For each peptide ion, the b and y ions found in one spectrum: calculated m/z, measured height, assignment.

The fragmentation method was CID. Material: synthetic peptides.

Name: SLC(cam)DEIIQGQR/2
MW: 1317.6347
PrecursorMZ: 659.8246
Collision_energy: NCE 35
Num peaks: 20
201.123 14 b2
301.174 1 y5²⁺
303.178 49 y2
360.199 688 y3
361.154 169 b3
476.181 48 b4
488.258 736 y4
559.767 999 y9²⁺
601.342 679 y5
605.224 134 b5
616.309 16 y10²⁺
714.426 269 y6
718.308 376 b6
831.392 401 b7
843.468 112 y7
958.495 270 y8
959.450 555 b8
1016.472 56 b9
1118.526 139 y9
1144.530 200 b10

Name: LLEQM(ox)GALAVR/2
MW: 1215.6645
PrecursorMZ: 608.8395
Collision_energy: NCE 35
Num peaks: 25
175.119 115 y1
227.175 260 b2
265.176 3 y5²⁺
274.187 528 y2
293.687 13 y6²⁺
345.224 985 y3
356.218 138 b3
367.205 77 y7²⁺
431.234 245 y8²⁺
458.309 731 y4
484.277 156 b4
495.755 611 y9²⁺
529.346 157 y5
552.298 414 y10²⁺
586.367 999 y6
631.312 231 b5
688.333 45 b6
733.403 612 y7
759.371 227 b7
861.461 578 y8
872.455 363 b8
943.492 321 b9
990.504 633 y9
1042.560 353 b10
1103.588 13 y10

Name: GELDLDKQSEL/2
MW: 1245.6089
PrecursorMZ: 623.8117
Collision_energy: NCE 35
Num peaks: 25
187.071 26 b2
261.145 31 y2
300.155 66 b3
348.177 59 y3
360.182 20 y6²⁺
386.198 31 b7²⁺
415.182 57 b4
450.227 51 b8²⁺
474.238 364 y8²⁺
476.235 73 y4
493.743 154 b9²⁺
528.266 157 b5
530.780 265 y9²⁺
558.264 999 b10²⁺
595.301 328 y10²⁺
604.330 86 y5
643.293 85 b6
719.357 276 y6
771.388 60 b7
832.441 156 y7
899.447 219 b8
947.468 149 y8
986.479 206 b9
1060.552 63 y9
1115.521 136 b10

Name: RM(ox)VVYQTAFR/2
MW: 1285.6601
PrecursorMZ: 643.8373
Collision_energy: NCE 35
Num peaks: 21
304.144 33 b2
322.187 64 y2
393.201 84 y6²⁺
393.224 84 y3
397.205 20 b6²⁺
403.212 57 b3
492.269 79 y8²⁺
494.272 63 y4
502.281 160 b4
556.781 138 b9²⁺
565.787 134 y9²⁺
622.331 999 y5
665.344 89 b5
785.394 215 y6
793.403 114 b6
884.462 165 y7
894.450 150 b7
965.487 244 b8
983.531 177 y8
1112.556 400 b9
1130.566 293 y9

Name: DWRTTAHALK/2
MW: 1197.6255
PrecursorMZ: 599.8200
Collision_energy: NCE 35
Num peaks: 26
260.197 19 y2
270.169 1 y5²⁺
302.114 2 b2
320.692 1 y6²⁺
330.659 2 b5²⁺
331.234 19 y3
366.177 2 b6²⁺
371.216 5 y7²⁺
434.707 68 b7²⁺
449.267 10 y8²⁺
458.215 9 b3
468.293 17 y4
470.225 224 b8²⁺
526.767 132 b9²⁺
539.330 8 y5
542.307 999 y9²⁺
559.262 17 b4
640.378 3 y6
660.310 5 b5
731.347 15 b6
741.425 14 y7
868.406 28 b7
897.526 2 y8
939.443 44 b8
1052.527 32 b9
1083.606 1 y9

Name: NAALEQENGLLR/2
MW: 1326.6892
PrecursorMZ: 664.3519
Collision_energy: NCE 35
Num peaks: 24
186.087 15 b2
257.124 375 b3
288.203 181 y2
351.201 16 y6²⁺
370.208 240 b4
401.287 63 y3
415.230 9 y7²⁺
458.309 211 y4
479.751 36 y8²⁺
499.251 200 b5
536.293 48 y9²⁺
572.352 704 y5
607.330 82 y11²⁺
627.310 129 b6
701.394 390 y6
756.352 154 b7
829.453 638 y7
870.395 79 b8
927.417 32 b9
958.495 999 y8
1040.501 118 b10
1071.579 561 y9
1142.616 218 y10
1153.585 125 b11